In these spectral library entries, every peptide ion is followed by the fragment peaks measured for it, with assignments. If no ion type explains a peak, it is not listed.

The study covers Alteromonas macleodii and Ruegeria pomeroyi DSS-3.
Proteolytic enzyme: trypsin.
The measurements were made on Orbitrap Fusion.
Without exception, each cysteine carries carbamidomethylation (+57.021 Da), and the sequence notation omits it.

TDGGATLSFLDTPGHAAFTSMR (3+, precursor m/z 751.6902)
155.081 79 int(PG)
175.119 25 y1
187.144 13 int(TL-CO)
189.086 30 a2
207.112 17 int(SF-CO)
215.138 10 int(TL)
217.081 63 b2
230.077 17 int(DGG)
235.107 20 int(SF)
256.092 10 b3-H2O
274.102 32 b3
287.135 10 int(GGAT)
301.114 11 int(DGGA)
313.115 12 b4-H2O
331.124 10 b4
384.150 21 b5-H2O
402.161 12 b5
460.723 12 y8^2+
463.219 9 int(SFLD)
485.197 10 b6-H2O
494.237 12 y4
537.760 36 y10^2+
588.283 29 y11^2+
598.281 9 b7-H2O
641.306 14 y5
645.798 9 y12^2+
702.341 11 y13^2+
712.342 26 y6
775.871 15 y14^2+
776.372 17 y14^2+ 13C
783.381 36 y7
819.388 26 y15^2+
920.441 9 y8
926.453 10 y17^2+
977.460 15 y9
1074.513 100 y10
1175.560 29 y11
1290.589 30 y12
1403.664 16 y13
Probability: 0.99

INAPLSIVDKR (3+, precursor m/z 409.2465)
158.092 20 y1-NH3
169.097 11 int(AP)
173.128 7 int(LS-CO)
175.119 29 y1
183.113 13 int(LS-H2O)
183.149 40 int(PL-CO)
186.087 7 int(NA)
200.139 5 a2
201.123 6 int(LS)
211.108 9 b2-NH3
211.144 19 int(PL)
228.134 22 b2
280.165 8 int(PLS-H2O)
282.180 3 int(APL)
283.140 6 int(NAP)
286.186 3 y2-NH3
298.176 12 int(PLS)
299.173 6 b3
303.213 100 y2
309.858 3 y8^3+
359.212 5 y6^2+
369.213 2 int(APLS)
379.197 4 b4-NH3
401.215 2 y3-NH3
411.260 3 int(PLSI)
415.757 6 y7^2+
418.240 11 y3
455.276 6 y8-H2O^2+
464.284 38 y8^2+
499.802 6 y9^2+
517.309 20 y4
548.310 4 y10-NH3^2+
625.354 4 int(PLSIVD)
630.392 15 y5
700.403 3 y6-NH3
717.427 69 y6
830.508 29 y7
927.560 24 y8
Probability: 0.99

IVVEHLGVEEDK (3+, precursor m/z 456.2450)
157.097 6 int(GV)
171.149 26 int(VV-CO)
185.165 100 a2
199.144 14 int(VV)
201.123 18 int(VE-CO)
213.159 24 b2
223.155 19 int(HL-CO)
229.118 10 int(VE)
239.114 4 int(EH-CO)
241.082 4 int(EE-H2O)
244.129 7 y2-H2O
245.112 4 y2-NH3
249.098 23 int(EH-H2O)
251.150 26 int(HL)
259.092 4 int(EE)
262.139 56 y2
267.108 30 int(EH)
286.139 6 int(GVE)
348.165 8 int(VEH-H2O)
356.107 5 int(EED-H2O)
362.181 6 int(EHL-H2O)
366.176 56 int(VEH)
373.170 19 y3-H2O
374.118 4 int(EED)
380.192 11 int(EHL)
391.182 16 y3
407.240 5 int(HLGV)
463.732 70 y8^2+
465.248 11 int(VVEH)
479.261 11 int(VEHL)
502.213 10 y4-H2O
519.247 16 y9-H2O^2+
520.223 18 y4
528.255 15 y9^2+
577.787 26 y10^2+
619.292 8 y5
627.321 18 y11^2+
676.313 92 y6
789.397 60 y7
926.456 28 y8
1037.486 6 y9-H2O
1055.498 14 y9
Probability: 0.99

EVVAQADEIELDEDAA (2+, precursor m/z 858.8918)
161.092 29 y2
201.123 48 a2
229.118 100 b2
276.118 11 y3
298.103 20 int(ADE-H2O)
299.170 23 int(VAQ)
310.175 37 b3-H2O
315.129 11 int(QAD)
316.113 25 int(ADE)
328.186 31 b3
340.150 34 int(DEI-H2O)
342.093 24 int(DED-H2O)
358.160 37 int(DEI)
360.103 75 int(DED)
381.212 19 b4-H2O
386.166 19 int(AQAD)
399.222 24 b4
429.198 14 int(ADEI)
431.140 26 int(DEDA)
473.187 36 int(LDED)
487.206 15 int(DEIE)
509.272 11 b5-H2O
527.282 20 b5
580.307 16 b6-H2O
598.319 19 b6
713.348 15 b7
824.383 13 b8-H2O
842.386 44 b8
955.468 22 b9
1084.512 25 b10
Probability: 0.99